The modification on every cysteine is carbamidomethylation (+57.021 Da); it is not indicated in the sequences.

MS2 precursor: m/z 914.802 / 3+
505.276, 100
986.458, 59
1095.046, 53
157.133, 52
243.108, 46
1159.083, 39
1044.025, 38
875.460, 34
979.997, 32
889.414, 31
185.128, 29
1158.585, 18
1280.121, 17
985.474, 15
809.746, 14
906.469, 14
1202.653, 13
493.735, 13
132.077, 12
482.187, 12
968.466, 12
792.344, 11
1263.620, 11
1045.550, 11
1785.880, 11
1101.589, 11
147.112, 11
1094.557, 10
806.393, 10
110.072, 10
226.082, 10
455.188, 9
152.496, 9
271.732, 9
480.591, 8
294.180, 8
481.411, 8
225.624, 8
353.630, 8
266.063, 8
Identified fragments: 147.11 y1+, 157.13 a2+, 185.13 b2+, 243.11 internal NQ, 294.18 y2+, 482.19 internal PPN[+0.9840]GD, 493.74 y9++, 505.28 y4+, 792.34 y7+, 889.41 y8+, 906.47 y16++, 980.00 y17++, 986.46 y9+, 1044.03 y19++, 1094.56 y20++, 1158.59 y21++, 1159.08 b22-H2O++
Likeliest peptide: AINQQTGAFVEISRQLPPN[+0.9840]GDPNFK - very high
Elemental formula: C121H188N34O39
Matched intensity: 63%
Source protein: Far upstream element-binding protein 2 (KHSRP, Q92945)
Residues: 449-473
Organism: Homo sapiens
Precursor neutral mass: 2741.384 Da
Order not shown by the fragments: A1-I2, N3-Q4, G7-A8, V10-L16, N19-D21, P22-N23

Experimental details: The sample analysed here came from Homo sapiens. Digest: trypsin. Fragmentation | HCD.